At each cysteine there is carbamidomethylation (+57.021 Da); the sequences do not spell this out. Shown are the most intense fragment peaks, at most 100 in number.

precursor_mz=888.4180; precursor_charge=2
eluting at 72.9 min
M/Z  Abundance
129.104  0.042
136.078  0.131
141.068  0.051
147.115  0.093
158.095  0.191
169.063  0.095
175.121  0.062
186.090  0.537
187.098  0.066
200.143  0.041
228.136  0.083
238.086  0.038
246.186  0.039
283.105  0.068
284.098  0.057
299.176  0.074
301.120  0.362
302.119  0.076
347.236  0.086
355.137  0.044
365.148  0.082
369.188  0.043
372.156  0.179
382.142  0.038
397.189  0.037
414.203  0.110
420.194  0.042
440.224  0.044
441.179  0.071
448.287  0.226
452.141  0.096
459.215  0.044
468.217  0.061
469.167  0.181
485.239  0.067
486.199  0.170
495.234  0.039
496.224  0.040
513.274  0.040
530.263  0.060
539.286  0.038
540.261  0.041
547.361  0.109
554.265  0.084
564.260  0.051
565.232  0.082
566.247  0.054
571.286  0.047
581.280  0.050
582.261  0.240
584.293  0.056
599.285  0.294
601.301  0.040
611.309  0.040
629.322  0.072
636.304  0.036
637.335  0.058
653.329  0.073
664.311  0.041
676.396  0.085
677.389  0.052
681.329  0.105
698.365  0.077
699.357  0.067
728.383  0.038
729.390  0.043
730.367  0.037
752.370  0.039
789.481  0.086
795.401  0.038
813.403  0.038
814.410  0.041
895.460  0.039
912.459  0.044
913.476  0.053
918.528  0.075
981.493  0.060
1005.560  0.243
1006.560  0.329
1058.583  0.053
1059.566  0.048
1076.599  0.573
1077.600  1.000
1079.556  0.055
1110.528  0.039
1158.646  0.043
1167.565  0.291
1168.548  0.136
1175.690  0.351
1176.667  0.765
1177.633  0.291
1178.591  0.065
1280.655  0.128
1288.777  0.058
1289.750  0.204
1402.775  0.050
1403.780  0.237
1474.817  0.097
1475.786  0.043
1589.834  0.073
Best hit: YSNMLGEENTYLWR
Posterior probability: 45%
Measured neutral mass: 1774.821 Da
Explained peaks:
136.078  Imm-Y
158.095  y1-NH3
175.121  y1
365.148  b3
637.335  y4
981.493  y7
1110.528  y8
1167.565  y9
1280.655  y10

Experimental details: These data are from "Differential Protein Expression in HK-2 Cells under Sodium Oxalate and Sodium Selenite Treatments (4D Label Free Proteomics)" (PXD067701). Origin (species): Homo sapiens. Experimental condition: strain: HK-2; material: cells; treatment: sodium oxalate. Digest: trypsin. These are HCD spectra acquired on Q Exactive.